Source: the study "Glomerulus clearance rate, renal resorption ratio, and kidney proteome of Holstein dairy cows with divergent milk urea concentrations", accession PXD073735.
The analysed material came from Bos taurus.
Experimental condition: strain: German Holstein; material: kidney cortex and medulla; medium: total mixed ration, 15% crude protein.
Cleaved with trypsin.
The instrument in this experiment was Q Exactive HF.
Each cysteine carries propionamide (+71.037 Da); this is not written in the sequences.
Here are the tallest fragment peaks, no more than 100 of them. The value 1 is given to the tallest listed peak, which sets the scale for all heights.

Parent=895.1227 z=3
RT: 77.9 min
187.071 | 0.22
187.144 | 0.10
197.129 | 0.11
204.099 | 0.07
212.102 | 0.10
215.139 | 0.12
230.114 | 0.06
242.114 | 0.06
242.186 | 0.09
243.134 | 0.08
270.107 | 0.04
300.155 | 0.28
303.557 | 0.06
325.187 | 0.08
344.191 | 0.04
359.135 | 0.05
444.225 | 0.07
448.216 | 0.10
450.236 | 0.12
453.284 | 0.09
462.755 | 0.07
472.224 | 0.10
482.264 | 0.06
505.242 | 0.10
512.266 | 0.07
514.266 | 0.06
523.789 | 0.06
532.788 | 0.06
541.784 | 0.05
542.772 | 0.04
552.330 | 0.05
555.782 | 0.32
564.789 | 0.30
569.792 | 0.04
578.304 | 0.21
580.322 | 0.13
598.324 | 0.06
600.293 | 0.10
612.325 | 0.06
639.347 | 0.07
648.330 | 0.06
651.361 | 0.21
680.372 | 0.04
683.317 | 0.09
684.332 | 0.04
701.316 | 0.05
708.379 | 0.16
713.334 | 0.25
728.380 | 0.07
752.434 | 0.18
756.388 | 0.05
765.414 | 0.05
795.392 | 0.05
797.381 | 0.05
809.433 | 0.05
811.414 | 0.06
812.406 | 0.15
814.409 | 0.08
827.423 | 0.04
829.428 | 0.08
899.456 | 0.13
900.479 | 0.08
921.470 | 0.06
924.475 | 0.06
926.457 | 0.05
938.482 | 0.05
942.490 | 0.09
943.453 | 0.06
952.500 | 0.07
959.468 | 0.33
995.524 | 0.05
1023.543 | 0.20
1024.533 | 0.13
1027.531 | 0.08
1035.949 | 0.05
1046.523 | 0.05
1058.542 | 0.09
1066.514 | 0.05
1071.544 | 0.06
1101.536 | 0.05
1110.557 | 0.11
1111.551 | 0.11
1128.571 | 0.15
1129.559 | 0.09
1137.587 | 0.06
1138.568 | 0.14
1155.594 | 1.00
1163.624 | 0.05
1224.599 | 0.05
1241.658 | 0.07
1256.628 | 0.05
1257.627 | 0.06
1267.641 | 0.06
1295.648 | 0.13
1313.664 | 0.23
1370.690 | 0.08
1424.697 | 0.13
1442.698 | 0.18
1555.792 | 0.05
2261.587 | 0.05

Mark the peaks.
b2+ 187.071
internal TL-CO 187.144
internal PV 197.129
y2+ 204.099
internal PN 212.102
internal TL 215.139
internal QT 230.114
internal IK 242.186
internal LE 243.134
b3+ 300.155
internal PNL 325.187
y4+ 448.216
b8++ 450.236
internal IKPN 453.284
internal PNLM(+15.99) 472.224
y5+ 505.242
b9++ 514.266
b10-H2O++ 555.782
b10++ 564.789
y11-NH3++ 569.792
y11++ 578.304
internal PVFVH 580.322
b11-H2O++ 612.325
b6+ 639.347
y13-H2O++ 648.330
internal PVFVHA 651.361
y7+ 713.334
b7+ 752.434
y8+ 812.406
b8+ 899.456
y9+ 959.468
b9+ 1027.531
y10+ 1058.542
b10-H2O+ 1110.557
b10-NH3+ 1111.551
b10+ 1128.571
y11-NH3+ 1138.568
y11+ 1155.594
b11+ 1241.658
y12+ 1256.628
y12+ iso1 1257.627
b24-NH3++ 1267.641
y13-H2O+ 1295.648
y13+ 1313.664
b12+ 1370.690
y14-H2O+ 1424.697
y14+ 1442.698
y15+ 1555.792

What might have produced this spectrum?
* DAIKPNLM(+15.99)QTLEGTPVFVHAGPFAN (confidence 99%)

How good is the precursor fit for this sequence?
Against the calculated m/z of 895.1231, the error is -0.5 ppm.

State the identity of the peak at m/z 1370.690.
The ion at m/z 1370.690 is b12+, corresponding to the first 12 residues (DAIKPNLMQTLE), charge 1+.

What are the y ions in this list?
y2, y4, y5, y7, y8, y9, y10, y11, y12, y13, y14 and y15.

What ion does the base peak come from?
That peak, m/z 1155.594, is y11+: the last 11 residues (PVFVHAGPFAN), charge 1+.